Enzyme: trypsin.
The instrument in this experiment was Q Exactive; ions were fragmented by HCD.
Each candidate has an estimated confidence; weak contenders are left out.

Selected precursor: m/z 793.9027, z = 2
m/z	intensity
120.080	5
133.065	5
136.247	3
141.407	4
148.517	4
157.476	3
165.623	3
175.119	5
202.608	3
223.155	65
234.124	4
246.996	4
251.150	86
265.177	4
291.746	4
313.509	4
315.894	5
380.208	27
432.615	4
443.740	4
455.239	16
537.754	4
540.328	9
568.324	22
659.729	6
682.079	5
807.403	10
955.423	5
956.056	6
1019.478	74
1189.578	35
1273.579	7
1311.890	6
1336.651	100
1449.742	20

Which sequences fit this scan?
1) HLFGLPDVEEFQR, 0.99

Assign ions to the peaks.
| m/z | ion |
|---|---|
| 120.08 | imm(F) |
| 175.12 | y1 |
| 223.16 | a2 |
| 251.15 | b2 |
| 380.21 | b3-H2O |
| 455.24 | b4 |
| 540.33 | a5 |
| 568.32 | b5 |
| 807.40 | y6 |
| 1019.48 | y8 |
| 1189.58 | y10 |
| 1336.65 | y11 |
| 1449.74 | y12 |

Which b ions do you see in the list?
b2, b4 and b5.